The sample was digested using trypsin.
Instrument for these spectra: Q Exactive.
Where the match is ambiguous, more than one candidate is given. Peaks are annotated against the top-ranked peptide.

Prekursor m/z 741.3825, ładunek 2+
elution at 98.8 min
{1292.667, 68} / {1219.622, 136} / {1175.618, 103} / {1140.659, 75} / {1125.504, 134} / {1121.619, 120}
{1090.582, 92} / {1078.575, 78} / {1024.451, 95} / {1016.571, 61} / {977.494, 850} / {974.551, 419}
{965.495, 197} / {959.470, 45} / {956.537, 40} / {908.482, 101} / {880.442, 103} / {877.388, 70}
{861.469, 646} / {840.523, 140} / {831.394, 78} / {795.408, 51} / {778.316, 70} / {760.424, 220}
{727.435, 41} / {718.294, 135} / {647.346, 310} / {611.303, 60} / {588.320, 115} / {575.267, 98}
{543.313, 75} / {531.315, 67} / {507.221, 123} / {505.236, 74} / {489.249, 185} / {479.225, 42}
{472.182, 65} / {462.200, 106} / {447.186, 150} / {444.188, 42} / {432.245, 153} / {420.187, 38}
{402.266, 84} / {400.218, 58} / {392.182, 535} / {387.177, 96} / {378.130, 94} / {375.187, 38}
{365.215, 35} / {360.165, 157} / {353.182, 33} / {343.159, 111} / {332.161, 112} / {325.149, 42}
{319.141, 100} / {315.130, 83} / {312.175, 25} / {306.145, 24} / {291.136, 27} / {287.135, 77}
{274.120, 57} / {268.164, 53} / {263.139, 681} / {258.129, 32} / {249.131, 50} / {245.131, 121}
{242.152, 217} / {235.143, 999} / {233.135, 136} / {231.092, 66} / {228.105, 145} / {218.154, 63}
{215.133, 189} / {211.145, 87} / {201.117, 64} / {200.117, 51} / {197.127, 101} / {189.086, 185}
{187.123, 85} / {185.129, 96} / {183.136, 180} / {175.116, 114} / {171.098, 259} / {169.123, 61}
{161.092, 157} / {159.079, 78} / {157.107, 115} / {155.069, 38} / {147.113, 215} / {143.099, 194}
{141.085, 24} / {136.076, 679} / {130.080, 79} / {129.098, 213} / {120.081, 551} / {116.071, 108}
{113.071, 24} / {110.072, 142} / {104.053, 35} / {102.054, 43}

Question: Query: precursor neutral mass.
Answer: Neutral mass = 2 × (m/z − 1.00728) = 1480.750 Da.

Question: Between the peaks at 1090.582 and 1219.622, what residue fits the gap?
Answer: Gap: 129.040 | Match: glutamate (E) | Residue mass: 129.043

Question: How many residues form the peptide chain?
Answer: Peptide length = 13 residues.

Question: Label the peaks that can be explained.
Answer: y1 +K 147.113, y5 531.315, y8 +YAD 880.442, y9 +P 977.494, y9^2 489.249, y10 +L 1090.582, y11 +E 1219.622, b2 +YV 263.139, b3 +E 392.182, b2-H2O 245.131, a2 235.143, int PYA 332.161, int PYAD 447.186, Imm-E 102.054, Imm-Y 136.076

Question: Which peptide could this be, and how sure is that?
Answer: YVELPYADEAALK
Est. probability: 99%
Likely interfering peptide: TGFPLGPTVYAETK, 2+, precursor 740.89. Ions: b3 306.145, y5 611.303, y9 965.495, y10 1078.575